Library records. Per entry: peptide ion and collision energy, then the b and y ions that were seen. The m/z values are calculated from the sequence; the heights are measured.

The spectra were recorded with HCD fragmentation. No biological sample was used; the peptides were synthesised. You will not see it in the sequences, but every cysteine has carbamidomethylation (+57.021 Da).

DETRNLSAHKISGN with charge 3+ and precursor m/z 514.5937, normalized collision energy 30
133.061 939 y1
190.082 290 y2
245.077 490 b2
308.638 240 b5^2+
328.180 849 y6^2+
363.698 440 y7^2+
512.744 480 b9^2+
518.293 689 y5
576.791 649 b10^2+
616.269 999 b5
633.333 829 b11^2+
649.352 749 y12^2+
655.352 749 y6
705.360 929 b13^2+
726.389 579 y7
813.421 440 y8
816.385 280 b7
887.422 659 b8

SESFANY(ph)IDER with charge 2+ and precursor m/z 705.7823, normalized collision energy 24
175.119 70 y1
217.082 400 b2
304.114 270 b3
304.162 260 y2
419.188 180 y3
445.176 10 y6^2+
451.182 60 b4
480.695 160 y7^2+
522.219 90 b5
532.273 230 y4
554.229 310 y8^2+
597.745 709 y9^2+
636.262 10 b6
775.302 220 y5
879.292 50 b7
889.345 689 y6
960.382 999 y7
992.376 30 b8
1107.451 320 y8
1194.483 380 y9

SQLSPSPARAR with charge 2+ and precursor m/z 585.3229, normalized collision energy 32
175.119 250 y1
216.098 999 b2
246.156 120 y2
329.182 290 b3
377.720 320 y7^2+
416.214 120 b4
421.236 300 y8^2+
477.778 180 y9^2+
541.807 60 y10^2+
754.432 430 y7
841.464 230 y8
924.490 80 b9
954.548 110 y9
995.527 100 b10

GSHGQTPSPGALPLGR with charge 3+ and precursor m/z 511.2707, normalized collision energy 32
175.119 40 y1
221.642 130 y4^2+
232.140 30 y2
278.184 20 y5^2+
282.120 50 b3
333.154 30 b7^2+
339.141 30 b4
345.224 60 y3
376.670 30 b8^2+
390.740 370 y8^2+
442.277 999 y4
453.707 40 b10^2+
467.200 90 b5
489.225 40 b11^2+
555.361 170 y5
568.247 220 b6
626.398 140 y6
683.420 400 y7
752.332 120 b8
780.473 380 y8
867.505 40 y9
906.406 40 b10
977.444 100 b11

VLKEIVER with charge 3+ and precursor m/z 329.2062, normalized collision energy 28
175.119 200 y1
213.160 40 b2
304.162 320 y2
341.255 20 b3
387.229 300 y6^2+
403.230 380 y3
443.771 110 y7^2+
470.297 90 b4
516.314 290 y4
583.381 40 b5
645.357 999 y5
773.452 100 y6

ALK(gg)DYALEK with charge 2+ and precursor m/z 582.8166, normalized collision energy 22
147.113 140 y1
185.128 230 b2
276.155 130 y2
389.239 120 y3
427.266 430 b3
460.277 90 y4
490.756 999 y7^2+
542.293 100 b4
547.298 380 y8^2+
623.340 190 y5
705.357 80 b5
738.367 669 y6
776.394 70 b6
889.478 130 b7
980.505 749 y7
1018.520 170 b8

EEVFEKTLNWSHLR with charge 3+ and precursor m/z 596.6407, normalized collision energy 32
175.119 589 y1
213.135 50 y3^2+
256.651 140 y4^2+
259.092 729 b2
288.203 290 y2
349.690 70 y5^2+
358.161 110 b3
406.712 90 y6^2+
425.262 529 y3
512.294 999 y4
545.774 50 b9^2+
577.825 350 y9^2+
642.346 210 y10^2+
698.373 619 y5
715.881 270 y11^2+
765.415 120 y12^2+
812.416 539 y6
925.500 340 y7
1026.548 380 y8
1154.643 100 y9

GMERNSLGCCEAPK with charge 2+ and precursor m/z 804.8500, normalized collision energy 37
147.113 300 y1
189.069 40 b2
244.166 999 y2
315.203 160 y3
444.245 20 y4
474.213 70 b4
588.256 50 b5
604.276 30 y5
675.288 60 b6
788.372 190 b7
821.328 60 y7
845.393 160 b8
1005.424 150 b9
1165.455 60 b10
1294.497 569 b11
1365.534 190 b12

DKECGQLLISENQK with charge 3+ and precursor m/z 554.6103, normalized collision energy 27
147.113 30 y1
244.129 30 b2
275.171 30 y2
303.148 30 y5^2+
359.645 120 b6^2+
359.690 120 y6^2+
373.172 10 b3
389.214 90 y3
416.187 180 b7^2+
472.729 100 b8^2+
518.257 130 y4
529.271 10 b9^2+
533.202 30 b4
572.787 20 b10^2+
590.224 20 b5
605.289 999 y5
709.851 20 y12^2+
718.373 909 y6
773.898 20 y13^2+
831.367 539 b7
944.451 290 b8
1057.535 20 b9

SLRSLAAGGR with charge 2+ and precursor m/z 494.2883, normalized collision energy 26
175.119 559 y1
201.123 330 b2
232.140 60 y2
289.162 210 y3
357.224 569 b3
360.199 330 y4
431.236 430 y5
444.257 80 b4
544.320 310 y6
557.341 170 b5
628.378 270 b6
631.352 999 y7
699.415 340 b7
756.436 260 b8
813.458 400 b9

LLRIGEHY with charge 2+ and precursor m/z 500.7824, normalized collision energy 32
182.081 110 y1
227.175 20 b2
319.140 200 y2
383.277 90 b3
410.245 509 b7^2+
444.240 40 y7^2+
496.361 30 b4
505.204 40 y4
553.382 60 b5
618.288 50 y5
682.425 999 b6
774.389 70 y6
819.484 160 b7
887.473 50 y7